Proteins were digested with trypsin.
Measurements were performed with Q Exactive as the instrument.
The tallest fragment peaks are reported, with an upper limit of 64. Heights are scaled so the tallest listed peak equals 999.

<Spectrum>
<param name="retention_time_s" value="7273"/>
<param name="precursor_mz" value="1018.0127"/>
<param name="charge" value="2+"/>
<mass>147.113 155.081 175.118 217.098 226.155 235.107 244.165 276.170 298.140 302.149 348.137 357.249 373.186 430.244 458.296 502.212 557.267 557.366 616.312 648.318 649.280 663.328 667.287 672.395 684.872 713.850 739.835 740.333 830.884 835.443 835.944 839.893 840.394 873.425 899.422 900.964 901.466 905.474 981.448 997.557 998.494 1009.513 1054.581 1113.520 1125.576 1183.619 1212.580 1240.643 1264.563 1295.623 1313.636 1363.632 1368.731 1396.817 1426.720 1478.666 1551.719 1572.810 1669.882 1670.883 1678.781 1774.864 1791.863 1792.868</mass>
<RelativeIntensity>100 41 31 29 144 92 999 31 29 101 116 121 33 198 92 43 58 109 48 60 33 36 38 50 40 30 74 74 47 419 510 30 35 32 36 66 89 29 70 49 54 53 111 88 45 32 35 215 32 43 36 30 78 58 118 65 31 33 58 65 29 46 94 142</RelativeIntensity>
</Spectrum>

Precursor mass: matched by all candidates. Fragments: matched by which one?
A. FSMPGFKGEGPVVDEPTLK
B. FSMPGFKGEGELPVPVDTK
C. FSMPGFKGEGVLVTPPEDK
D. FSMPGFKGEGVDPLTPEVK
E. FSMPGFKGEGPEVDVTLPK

E, sequence FSMPGFKGEGPEVDVTLPK. How many b and y ions does each candidate match? 15 for A, 14 for B, 14 for C, 14 for D and 25 for E.

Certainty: 0.99
Peak assignments: y1 at 147.113, int PG at 155.081, b2-H2O at 217.098, y2-H2O at 226.155, b2 at 235.107, y2 at 244.165, int FK at 276.170, int PGF at 302.149, b3-H2O at 348.137, y3 at 357.249, int PGFK at 430.244, y4 at 458.296, b5-H2O at 502.212, y5 at 557.366, int PGFKGE at 616.312, b6-H2O at 649.280, b6 at 667.287, y6 at 672.395, y13++ at 684.872, b14++ at 739.835, b14++ iso1 at 740.333, b16-H2O++ at 830.884, y16++ at 835.443, y16++ iso1 at 835.944, b16++ at 839.893, b16++ iso1 at 840.394, y17++ at 900.964, y17++ iso1 at 901.466, b9 at 981.448, y9 at 997.557, y10 at 1054.581, y11 at 1183.619, y12 at 1240.643, b12 at 1264.563, b13 at 1363.632, y13 at 1368.731, b14 at 1478.666, y16 at 1669.882, y16 iso1 at 1670.883, b16 at 1678.781, b17 at 1791.863, b17 iso1 at 1792.868